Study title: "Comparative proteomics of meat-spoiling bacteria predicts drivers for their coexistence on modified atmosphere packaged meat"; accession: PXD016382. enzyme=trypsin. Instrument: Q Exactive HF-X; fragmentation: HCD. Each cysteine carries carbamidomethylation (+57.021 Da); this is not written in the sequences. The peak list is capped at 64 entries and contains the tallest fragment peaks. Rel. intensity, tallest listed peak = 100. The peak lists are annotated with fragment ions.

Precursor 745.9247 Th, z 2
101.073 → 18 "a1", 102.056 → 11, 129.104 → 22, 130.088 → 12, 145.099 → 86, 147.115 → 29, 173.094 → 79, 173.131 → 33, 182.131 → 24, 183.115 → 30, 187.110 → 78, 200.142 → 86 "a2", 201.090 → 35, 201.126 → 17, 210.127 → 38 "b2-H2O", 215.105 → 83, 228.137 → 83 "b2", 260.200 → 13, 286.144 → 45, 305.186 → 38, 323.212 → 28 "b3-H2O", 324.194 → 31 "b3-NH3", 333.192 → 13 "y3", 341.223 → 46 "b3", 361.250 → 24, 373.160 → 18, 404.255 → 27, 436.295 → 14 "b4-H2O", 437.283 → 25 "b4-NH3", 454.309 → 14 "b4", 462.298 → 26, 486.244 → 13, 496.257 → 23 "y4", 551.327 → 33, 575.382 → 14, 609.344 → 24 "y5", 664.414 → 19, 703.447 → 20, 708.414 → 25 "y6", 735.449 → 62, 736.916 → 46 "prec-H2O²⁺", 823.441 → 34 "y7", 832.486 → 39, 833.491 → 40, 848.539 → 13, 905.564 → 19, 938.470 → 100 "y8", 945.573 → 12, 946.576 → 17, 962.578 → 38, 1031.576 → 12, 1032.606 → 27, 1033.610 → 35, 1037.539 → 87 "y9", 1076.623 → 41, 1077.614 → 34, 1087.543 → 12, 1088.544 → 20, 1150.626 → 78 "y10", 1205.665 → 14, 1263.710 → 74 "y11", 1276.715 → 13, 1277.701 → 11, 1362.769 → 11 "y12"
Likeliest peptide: QVILVDDVLYTGR, confident
Modified residues: none; Elemental formula: C67H111N17O21; Calculated mass: 1489.8140 Da; Precursor error: +13.9 ppm; Share of listed intensity explained: 41%; From protein: Bifunctional protein PyrR (pyrR, A0AAW9JTK8); Residues: 101-113; Observed mass: 1489.835 Da; Order not shown by the fragments: T11-R13
Probable co-eluting peptide: DVAENGGIALFVGTK [z=2] - y1 147.115, b2 215.105, b3 286.144, y3 305.186, y4 404.255, y5 551.327, y6 664.414, y7 735.449, y8 848.539, y10 962.578, y11 1076.623, y12 1205.665